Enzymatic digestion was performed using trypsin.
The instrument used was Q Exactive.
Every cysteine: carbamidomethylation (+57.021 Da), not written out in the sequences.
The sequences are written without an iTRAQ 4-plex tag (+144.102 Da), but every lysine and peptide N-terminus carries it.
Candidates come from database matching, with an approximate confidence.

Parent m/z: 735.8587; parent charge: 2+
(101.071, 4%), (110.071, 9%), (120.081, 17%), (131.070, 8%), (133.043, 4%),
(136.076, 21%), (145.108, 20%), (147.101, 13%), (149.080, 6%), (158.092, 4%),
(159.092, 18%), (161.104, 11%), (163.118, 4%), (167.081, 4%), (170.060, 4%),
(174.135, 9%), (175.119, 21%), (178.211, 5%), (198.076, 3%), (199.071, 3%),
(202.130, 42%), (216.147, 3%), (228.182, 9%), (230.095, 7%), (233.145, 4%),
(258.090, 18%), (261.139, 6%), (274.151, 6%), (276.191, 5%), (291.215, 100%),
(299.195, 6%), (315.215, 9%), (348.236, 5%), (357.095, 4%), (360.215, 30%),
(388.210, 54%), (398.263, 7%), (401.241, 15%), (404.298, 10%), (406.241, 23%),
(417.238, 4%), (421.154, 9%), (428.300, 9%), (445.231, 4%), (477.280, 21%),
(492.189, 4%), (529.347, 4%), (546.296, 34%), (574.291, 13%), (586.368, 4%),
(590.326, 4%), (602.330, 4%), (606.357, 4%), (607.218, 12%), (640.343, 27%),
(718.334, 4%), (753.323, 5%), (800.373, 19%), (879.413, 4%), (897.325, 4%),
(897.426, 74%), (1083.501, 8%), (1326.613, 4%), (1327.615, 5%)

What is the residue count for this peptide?
9 residues long.

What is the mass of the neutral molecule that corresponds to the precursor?
1469.703 Da. Working: subtract the proton mass 1.00728 from the m/z, then multiply by 2.

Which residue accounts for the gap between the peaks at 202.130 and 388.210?
For a gap of 186.080, the match is tryptophan (W), with residue mass 186.079.

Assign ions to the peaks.
291.215  y1
897.426  y6
388.210  b2
202.130  b1
546.296  a3
360.215  a2
640.343  y4
406.241  y2
136.076  immonium Y
477.280  y3
145.108  cleaved tag
800.373  y5
159.092  immonium W
258.090  internal PC
574.291  b3
607.218  internal PCYAD
174.135  a1
421.154  internal PCY
1083.501  y7
230.095  internal PC-CO
133.043  immonium C(cam)
879.413  y6-H2O
492.189  internal PCYA

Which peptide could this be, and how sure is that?
* GWWPCYADK, firm, 99%

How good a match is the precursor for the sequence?
The mass error is +1.6 ppm, as the calculated m/z is 735.8575.

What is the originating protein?
Myoferlin (Myof, Q69ZN7), residues 1935 to 1943.

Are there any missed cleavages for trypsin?
No missed cleavages.